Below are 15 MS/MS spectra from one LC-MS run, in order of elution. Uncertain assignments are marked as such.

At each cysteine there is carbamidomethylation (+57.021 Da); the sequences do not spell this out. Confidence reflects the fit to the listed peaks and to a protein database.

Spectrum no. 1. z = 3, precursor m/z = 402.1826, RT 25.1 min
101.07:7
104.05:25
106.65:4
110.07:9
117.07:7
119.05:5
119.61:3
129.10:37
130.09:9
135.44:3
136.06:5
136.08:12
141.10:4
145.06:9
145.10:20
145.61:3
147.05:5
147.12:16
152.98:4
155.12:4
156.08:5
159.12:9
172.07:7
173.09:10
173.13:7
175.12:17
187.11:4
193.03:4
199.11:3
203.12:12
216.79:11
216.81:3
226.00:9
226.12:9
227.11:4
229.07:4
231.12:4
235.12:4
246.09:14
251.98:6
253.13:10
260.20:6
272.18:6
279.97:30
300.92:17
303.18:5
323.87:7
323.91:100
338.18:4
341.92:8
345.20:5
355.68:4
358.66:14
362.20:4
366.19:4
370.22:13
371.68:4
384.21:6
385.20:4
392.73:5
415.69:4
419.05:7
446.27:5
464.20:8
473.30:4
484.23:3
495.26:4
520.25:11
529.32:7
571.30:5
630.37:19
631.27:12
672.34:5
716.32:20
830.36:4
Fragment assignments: -
Putative peptide: none found

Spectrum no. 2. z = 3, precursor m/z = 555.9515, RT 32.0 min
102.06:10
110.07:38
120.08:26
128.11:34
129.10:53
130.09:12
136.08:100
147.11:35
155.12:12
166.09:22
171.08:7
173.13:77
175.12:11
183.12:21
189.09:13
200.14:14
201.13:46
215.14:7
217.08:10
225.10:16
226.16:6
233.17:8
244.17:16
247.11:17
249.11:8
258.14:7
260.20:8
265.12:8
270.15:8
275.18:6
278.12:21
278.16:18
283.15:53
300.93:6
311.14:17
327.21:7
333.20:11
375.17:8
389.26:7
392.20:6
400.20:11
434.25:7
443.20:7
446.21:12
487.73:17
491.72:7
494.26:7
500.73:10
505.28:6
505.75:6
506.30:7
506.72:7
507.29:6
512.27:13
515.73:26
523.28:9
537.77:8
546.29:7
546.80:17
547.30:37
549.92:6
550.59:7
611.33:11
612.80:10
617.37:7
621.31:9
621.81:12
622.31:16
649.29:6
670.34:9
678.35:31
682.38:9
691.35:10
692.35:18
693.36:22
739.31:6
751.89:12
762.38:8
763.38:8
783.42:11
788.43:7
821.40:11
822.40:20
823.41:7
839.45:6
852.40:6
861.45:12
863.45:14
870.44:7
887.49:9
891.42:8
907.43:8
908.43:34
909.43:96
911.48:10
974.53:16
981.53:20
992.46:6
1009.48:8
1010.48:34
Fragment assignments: y1 +K 147.11, y2 +Q 275.18, y7 870.44, y10^2 +EDK 621.81, y11^2 +I 678.35, y12^2 +F 751.89, b2 +YF 311.14, y1-18 129.10, y1-17 130.09, y2-17 258.14, y10-18^2 612.80, b7-18 907.43, a2 283.15, imm E 102.06, imm H 110.07, imm F 120.08, imm Y 136.08, y10^2+i 622.31
Putative peptide: YFIEDKETHVEQK
Estimated confidence: very likely, 85%
Next best: n/a
Taxon: Carnobacterium divergens

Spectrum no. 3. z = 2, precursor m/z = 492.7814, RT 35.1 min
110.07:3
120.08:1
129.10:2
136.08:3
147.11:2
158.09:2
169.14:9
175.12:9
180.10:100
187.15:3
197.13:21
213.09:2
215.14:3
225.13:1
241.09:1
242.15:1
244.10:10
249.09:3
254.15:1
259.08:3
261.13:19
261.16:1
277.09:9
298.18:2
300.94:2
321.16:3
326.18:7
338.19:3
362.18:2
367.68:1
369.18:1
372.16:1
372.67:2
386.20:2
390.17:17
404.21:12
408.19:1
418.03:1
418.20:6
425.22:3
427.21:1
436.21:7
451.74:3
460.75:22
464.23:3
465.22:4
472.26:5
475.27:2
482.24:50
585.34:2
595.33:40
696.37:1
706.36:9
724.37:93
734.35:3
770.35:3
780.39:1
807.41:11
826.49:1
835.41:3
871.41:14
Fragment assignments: y1 +K 147.11, y2 +N 261.16, y4 +PN 472.26, y5 +L 585.34, y7 +IQ 826.49, y1-18 129.10, y6-17 696.37, b3-18 254.15
Putative peptide: GTIQLPNNK
Estimated confidence: likely, 65%
Next best: n/a
Probably mixed in: LM(ox)EIGSYR, 2+, precursor 492.75. Ions: y1 175.12, b2 261.13, y2 338.19, b3 390.17, y3 425.22, y4 482.24, y5 595.33, y6 724.37, y7 871.41

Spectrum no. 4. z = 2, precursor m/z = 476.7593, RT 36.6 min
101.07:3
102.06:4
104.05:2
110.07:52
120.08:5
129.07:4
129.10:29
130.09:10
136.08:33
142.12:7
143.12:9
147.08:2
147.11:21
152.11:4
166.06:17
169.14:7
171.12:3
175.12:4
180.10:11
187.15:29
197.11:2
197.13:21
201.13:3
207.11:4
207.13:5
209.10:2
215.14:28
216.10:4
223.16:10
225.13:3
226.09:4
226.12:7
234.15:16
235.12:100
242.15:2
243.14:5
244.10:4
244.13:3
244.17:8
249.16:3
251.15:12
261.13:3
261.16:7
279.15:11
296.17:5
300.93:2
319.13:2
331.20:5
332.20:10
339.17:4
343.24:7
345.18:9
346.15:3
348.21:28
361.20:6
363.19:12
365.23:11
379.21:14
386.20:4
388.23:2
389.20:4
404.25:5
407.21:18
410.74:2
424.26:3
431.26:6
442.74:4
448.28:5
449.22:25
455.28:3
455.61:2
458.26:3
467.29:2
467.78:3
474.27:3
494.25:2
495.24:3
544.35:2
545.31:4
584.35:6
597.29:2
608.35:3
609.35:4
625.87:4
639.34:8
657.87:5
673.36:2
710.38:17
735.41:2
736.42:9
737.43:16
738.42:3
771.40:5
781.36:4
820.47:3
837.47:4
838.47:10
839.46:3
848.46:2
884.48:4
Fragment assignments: y1 +K 147.11, y2 +S 234.15, y5 +YIE 639.34, y6 +A 710.38, b2 +EI 243.14, y1-18 129.10, y1-17 130.09, y3-18 345.18, b2-18 225.13, a1 102.06, a2 215.14, imm Y 136.08
Putative peptide: EIAYIESK
Estimated confidence: likely, 75%
Next best: n/a

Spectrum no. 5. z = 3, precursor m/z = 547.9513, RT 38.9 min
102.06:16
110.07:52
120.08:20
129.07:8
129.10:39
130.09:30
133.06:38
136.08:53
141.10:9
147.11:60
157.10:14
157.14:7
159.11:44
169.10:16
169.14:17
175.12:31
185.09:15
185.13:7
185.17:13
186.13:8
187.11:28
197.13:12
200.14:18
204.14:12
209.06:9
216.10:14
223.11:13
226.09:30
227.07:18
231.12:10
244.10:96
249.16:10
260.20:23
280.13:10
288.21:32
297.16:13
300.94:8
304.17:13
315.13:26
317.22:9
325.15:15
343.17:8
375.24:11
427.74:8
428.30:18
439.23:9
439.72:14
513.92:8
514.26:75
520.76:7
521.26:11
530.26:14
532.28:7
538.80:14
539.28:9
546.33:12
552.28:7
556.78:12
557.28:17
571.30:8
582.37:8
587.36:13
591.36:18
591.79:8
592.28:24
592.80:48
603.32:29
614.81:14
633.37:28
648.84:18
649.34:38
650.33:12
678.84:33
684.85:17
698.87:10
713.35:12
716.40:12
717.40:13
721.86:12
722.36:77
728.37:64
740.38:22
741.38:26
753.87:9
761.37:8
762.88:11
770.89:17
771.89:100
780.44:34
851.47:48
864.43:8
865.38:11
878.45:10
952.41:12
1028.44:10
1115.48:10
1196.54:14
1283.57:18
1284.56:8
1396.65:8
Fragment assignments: y1 +K 147.11, y2 +I 260.20, y4 +PA 428.30, y5 +Y 591.36, y9^2 538.80, y10^2 +E 603.32, y11^2 +Y 684.85, y12^2 +S 728.37, y13^2 +S 771.89, b2 +VS 187.11, y1-18 129.10, y1-17 130.09, y13-18^2 762.88, b2-18 169.10, b10-18 1196.54, a2 159.11, imm E 102.06, imm Y 136.08
Putative peptide: VSSYEVDRDYPAIK
Estimated confidence: near certain, 99%
Next best: n/a
Taxon: Carnobacterium divergens

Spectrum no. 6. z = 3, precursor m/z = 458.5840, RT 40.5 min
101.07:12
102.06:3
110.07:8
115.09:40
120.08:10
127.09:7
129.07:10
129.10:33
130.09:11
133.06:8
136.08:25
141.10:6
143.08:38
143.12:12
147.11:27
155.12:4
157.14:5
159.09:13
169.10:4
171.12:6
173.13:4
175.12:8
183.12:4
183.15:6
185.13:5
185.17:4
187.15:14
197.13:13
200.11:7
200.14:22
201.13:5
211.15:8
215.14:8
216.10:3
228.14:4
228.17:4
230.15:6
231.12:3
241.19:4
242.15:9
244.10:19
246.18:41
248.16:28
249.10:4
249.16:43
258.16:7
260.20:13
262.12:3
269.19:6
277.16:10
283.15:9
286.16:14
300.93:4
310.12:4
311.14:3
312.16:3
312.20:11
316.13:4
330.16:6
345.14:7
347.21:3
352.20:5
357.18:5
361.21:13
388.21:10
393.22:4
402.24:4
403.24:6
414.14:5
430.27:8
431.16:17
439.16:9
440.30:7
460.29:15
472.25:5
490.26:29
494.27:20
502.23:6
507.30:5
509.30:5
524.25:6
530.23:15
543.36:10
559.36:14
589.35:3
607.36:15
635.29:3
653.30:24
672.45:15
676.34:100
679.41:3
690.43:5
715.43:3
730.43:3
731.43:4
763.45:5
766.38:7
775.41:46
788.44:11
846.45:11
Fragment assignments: -
Putative peptide: no peptide assigned

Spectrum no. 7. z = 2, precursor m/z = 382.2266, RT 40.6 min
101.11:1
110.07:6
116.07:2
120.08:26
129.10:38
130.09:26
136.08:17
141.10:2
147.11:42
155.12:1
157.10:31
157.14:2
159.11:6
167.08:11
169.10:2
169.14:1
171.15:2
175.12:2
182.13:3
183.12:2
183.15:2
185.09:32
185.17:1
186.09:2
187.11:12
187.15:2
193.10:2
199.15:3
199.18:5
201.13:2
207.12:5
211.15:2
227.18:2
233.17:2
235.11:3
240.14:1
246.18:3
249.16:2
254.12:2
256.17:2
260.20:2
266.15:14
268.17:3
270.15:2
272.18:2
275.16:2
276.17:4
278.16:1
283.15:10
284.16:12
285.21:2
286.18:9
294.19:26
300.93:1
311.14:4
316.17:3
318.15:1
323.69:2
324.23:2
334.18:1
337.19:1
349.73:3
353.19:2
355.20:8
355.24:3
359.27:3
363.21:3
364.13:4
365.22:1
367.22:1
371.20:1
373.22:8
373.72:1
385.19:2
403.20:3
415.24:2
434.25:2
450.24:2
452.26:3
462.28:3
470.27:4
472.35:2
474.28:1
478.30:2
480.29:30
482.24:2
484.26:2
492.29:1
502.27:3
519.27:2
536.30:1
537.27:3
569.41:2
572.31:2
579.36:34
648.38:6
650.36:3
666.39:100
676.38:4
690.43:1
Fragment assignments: y1 +K 147.11, y2 +F 294.19, y6 650.36, b2 +IP 211.15, b3 +G 268.17, b5 +TT 470.27, y1-18 129.10, y1-17 130.09, y2-18 276.17, b5-18 452.26, a2 183.15, imm K 101.11, imm F 120.08
Putative peptide: IPGTTFK
Estimated confidence: long shot, 25%
Next best: PSVVSFK (long shot, 25%)
More than one sequence is compatible with the scan.

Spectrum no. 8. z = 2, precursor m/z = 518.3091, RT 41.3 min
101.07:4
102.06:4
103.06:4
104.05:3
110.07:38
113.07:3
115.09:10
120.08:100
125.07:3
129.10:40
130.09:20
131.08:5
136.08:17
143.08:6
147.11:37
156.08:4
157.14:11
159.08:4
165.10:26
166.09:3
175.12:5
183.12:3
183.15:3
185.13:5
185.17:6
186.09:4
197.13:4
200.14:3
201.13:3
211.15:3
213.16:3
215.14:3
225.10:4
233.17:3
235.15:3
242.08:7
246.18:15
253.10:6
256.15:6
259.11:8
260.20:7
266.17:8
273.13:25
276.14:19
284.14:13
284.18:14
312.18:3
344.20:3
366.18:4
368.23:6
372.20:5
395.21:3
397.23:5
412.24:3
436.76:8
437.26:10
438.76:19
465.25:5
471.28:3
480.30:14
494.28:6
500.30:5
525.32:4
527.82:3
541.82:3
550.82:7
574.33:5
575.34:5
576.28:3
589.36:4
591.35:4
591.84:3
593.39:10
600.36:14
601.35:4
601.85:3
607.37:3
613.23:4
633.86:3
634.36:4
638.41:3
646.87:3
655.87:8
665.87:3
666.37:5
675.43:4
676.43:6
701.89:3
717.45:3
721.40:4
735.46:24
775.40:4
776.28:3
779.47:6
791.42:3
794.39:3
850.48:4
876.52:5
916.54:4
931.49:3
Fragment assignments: -
Putative peptide: unknown

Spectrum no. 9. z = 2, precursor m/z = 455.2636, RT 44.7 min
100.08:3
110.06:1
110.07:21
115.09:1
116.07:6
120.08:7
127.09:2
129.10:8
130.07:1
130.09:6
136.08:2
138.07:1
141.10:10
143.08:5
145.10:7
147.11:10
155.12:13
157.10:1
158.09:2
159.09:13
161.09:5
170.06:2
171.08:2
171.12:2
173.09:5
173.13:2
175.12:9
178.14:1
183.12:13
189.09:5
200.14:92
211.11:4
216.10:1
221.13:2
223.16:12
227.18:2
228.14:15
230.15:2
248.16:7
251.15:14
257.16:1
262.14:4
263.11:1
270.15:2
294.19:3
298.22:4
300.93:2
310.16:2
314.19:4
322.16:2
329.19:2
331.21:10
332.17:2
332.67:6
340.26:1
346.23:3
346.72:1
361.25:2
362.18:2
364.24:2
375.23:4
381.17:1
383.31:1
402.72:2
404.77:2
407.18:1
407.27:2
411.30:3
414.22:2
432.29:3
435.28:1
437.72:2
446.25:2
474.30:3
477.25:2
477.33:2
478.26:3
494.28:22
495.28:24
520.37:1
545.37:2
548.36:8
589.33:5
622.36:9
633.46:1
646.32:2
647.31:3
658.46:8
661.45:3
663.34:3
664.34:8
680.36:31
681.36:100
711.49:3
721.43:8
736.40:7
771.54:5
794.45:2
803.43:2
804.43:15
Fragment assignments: y1 +K 147.11, y2 +F 294.19, y3 +L 407.27, y5 +SQ 622.36, y6 +V 721.43, b2 +ST 189.09, y1-18 129.10, y1-17 130.09, b2-18 171.08, b3-18 270.15, a2 161.09, imm F 120.08
Putative peptide: STVSQLFK
Estimated confidence: likely, 75%
Next best: n/a

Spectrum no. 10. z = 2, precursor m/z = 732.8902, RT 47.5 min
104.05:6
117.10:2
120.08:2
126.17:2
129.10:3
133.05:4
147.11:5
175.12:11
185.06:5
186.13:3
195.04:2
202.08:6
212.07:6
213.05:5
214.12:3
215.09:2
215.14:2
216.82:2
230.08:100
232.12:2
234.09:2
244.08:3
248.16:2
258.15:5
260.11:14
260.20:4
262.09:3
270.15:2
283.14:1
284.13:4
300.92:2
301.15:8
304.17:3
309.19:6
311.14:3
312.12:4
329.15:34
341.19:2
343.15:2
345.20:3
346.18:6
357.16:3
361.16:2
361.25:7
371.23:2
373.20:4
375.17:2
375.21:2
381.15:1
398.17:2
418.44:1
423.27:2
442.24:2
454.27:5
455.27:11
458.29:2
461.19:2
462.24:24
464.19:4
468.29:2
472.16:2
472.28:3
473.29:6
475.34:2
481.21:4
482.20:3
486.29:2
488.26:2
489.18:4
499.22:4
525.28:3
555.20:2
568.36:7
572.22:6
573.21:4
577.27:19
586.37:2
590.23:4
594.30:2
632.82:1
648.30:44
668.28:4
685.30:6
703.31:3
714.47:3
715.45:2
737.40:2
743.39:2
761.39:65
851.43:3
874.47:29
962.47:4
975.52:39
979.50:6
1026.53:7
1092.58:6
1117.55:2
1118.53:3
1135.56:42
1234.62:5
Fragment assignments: y1 +K 147.11, y2 +L 260.20, y3 +Y 423.27, y7 851.43, y8 +Q 979.50, y9 +L 1092.58, b3 +AGM 260.11, b4 +L 373.20, y1-18 129.10, y8-17 962.47, a3 232.12, a4 345.20, imm M 104.05
Putative peptide: AGMLLQNQDAYLK
Estimated confidence: very likely, 90%
Next best: n/a
Taxon: Carnobacterium divergens
Probably mixed in: DNVCTIIADSAER, 2+, precursor 732.35. Ions: y1 175.12, b2 230.08, y2 304.17, b3 329.15, y4 462.24, b4 489.18, y5 577.27, b5 590.23, y6 648.30, y7 761.39, y8 874.47, y9 975.52, y10 1135.56, y11 1234.62

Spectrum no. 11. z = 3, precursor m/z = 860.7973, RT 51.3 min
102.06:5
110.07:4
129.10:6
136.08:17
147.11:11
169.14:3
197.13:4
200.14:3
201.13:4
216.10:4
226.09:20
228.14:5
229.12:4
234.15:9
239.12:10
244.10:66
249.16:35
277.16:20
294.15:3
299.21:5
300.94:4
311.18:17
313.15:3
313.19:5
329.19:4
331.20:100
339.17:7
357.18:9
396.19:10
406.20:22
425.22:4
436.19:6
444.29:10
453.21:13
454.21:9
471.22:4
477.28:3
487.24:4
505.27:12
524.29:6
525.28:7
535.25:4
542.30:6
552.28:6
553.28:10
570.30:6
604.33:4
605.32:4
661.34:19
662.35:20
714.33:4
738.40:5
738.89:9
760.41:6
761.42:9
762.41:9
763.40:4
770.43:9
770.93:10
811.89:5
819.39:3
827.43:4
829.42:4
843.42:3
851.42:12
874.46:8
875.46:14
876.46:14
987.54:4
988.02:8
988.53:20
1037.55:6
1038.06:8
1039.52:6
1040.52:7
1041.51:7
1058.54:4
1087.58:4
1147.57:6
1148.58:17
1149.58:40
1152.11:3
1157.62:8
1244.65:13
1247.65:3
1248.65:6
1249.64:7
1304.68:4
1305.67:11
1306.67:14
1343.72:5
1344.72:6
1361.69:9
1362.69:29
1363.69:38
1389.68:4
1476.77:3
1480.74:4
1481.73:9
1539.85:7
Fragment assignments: -
Putative peptide: unknown

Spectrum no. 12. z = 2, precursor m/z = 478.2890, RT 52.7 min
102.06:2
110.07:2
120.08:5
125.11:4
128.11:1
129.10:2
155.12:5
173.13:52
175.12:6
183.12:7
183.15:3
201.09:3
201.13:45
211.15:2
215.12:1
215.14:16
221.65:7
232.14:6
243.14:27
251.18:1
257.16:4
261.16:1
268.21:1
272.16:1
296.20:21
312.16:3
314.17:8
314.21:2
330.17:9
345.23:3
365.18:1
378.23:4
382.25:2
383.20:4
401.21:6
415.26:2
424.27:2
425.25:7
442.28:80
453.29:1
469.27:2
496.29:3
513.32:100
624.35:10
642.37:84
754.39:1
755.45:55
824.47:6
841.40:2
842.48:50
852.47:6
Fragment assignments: -
Putative peptide: no reliable match

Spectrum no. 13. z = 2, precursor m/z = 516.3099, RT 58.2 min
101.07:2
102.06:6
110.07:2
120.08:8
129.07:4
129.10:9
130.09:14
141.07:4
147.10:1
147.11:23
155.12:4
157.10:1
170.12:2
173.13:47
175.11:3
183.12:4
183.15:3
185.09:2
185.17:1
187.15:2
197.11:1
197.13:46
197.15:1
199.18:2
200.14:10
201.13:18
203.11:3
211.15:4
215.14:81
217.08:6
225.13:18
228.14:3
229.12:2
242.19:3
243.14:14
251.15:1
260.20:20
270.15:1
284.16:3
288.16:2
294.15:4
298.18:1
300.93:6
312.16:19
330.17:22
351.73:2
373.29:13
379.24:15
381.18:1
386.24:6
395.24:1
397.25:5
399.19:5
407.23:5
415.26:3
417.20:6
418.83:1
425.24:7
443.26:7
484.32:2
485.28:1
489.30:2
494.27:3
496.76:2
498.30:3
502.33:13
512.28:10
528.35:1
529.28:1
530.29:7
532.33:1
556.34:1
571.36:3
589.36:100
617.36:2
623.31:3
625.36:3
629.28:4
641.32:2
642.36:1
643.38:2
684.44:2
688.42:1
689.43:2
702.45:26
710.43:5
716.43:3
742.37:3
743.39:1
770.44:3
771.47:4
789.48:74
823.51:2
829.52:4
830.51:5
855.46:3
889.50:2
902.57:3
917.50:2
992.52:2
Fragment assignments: y1 +K 147.11, y2 +L 260.20, y3 +L 373.29, y4 +E 502.33, y5 +S 589.36, y6 +L 702.45, y6^2 351.73, y7 +S 789.48, y7^2 395.24, y8 +L 902.57, b2 +EL 243.14, b3 +S 330.17, b4 +L 443.26, b5 +S 530.29, y1-18 129.10, y1-17 130.09, y2-18 242.19, y4-18 484.32, y5-18 571.36, y6-18 684.44, y7-18 771.47, y7-18^2 386.24, b2-18 225.13, b3-18 312.16, b4-18 425.24, b5-18 512.28, b6-18 641.32, a1 102.06, a2 215.14, a4 415.26, internal LS-28 173.13, internal LS-18 183.12, internal LS 201.13, internal SE 217.08, internal SLS-18 270.15, internal SLS 288.16, internal SLSE 417.20
Putative peptide: ELSLSELLK
Estimated confidence: near certain, 99%
Next best: n/a
Taxon: Carnobacterium divergens

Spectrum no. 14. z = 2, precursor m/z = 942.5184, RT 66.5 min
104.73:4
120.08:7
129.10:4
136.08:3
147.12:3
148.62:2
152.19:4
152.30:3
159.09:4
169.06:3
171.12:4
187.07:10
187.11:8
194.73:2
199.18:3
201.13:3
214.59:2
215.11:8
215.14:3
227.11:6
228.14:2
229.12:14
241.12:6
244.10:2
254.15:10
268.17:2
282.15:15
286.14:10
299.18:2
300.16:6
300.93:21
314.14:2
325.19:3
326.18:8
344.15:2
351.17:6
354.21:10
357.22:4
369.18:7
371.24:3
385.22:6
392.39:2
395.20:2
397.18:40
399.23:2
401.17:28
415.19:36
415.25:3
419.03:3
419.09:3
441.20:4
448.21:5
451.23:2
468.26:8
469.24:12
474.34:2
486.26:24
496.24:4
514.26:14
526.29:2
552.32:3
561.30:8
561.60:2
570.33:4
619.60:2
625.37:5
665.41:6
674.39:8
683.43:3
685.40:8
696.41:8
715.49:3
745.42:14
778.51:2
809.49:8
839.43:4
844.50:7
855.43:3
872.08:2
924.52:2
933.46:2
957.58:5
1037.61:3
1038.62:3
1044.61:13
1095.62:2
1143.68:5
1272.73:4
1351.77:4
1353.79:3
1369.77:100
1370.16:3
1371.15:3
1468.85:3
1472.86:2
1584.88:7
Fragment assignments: -
Putative peptide: no confident match

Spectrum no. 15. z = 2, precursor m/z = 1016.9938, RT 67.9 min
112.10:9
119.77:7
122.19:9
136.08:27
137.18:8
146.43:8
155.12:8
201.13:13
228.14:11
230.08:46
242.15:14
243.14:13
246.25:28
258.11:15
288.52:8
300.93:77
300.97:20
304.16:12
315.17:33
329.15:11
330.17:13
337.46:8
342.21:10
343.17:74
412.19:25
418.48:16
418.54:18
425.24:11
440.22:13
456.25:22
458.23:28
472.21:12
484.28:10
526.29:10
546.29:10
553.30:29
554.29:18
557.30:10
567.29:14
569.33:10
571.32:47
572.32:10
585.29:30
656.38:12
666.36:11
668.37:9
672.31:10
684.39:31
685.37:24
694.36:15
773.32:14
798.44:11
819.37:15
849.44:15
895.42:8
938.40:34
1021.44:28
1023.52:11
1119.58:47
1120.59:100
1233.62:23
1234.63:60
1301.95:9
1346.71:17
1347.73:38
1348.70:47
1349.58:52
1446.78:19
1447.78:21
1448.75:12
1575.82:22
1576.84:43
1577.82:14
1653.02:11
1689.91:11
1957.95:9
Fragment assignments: y2 +YF 329.15, y7 938.40, y11 1349.58, b2 +SL 201.13, b3 +E 330.17, b4 +Q 458.23, b4-18 440.22, b5-18 553.30, b5-17 554.29, imm Y 136.08
Putative peptide: SLEQLIPQGEPYFSDYF
Estimated confidence: very likely, 90%
Next best: n/a

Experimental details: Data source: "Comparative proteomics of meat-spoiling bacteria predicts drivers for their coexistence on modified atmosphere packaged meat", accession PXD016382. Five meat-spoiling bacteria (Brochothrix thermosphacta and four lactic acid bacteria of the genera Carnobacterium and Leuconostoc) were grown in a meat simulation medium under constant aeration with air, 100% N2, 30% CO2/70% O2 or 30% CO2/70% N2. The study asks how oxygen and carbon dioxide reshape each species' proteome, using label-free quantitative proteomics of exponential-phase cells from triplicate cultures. The sample: material: bacterial cells; medium: meat simulation medium; time: exponential growth phase. The proteins had been digested by trypsin. MS2 spectra: HCD, acquired on Q Exactive HF-X.